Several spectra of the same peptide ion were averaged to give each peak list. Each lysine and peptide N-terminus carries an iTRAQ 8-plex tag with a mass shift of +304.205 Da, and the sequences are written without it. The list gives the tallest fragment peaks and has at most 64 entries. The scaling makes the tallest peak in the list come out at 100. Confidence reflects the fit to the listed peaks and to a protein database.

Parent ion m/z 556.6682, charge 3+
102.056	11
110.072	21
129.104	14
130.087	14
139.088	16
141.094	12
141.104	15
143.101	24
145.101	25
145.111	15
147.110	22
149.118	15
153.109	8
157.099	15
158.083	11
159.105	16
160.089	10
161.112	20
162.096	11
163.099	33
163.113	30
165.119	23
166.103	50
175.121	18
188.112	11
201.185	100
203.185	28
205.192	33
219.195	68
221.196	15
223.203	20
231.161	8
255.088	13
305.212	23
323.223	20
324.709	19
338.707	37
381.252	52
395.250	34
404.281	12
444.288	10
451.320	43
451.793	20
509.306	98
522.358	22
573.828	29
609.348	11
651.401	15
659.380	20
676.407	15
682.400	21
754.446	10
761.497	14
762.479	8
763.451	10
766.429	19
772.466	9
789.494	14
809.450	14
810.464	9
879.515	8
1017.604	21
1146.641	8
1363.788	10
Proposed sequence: RSQILDEAK
Match confidence: high, 99%
Modifications: only the fixed ones
Backbone bonds with an ion: 7 of 8
Source protein: ATP synthase subunit b (atpF, P0ABA0)
Position in protein: 83-91
Fragment annotation:
mz,ion
102.056,imm E
231.161,b1²⁺
305.212,tag ion
338.707,b3²⁺
395.250,b4²⁺
451.320,y1
451.793,b5²⁺
509.306,b6²⁺
522.358,y2
573.828,b7²⁺
609.348,b8²⁺
651.401,y3
659.380,b3-NH3
676.407,b3
761.497,a4
766.429,y4
772.466,b4-NH3
789.494,b4
879.515,y5
1017.604,b6
1146.641,b7

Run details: The sample under study is from Escherichia coli. Fragmentation by HCD.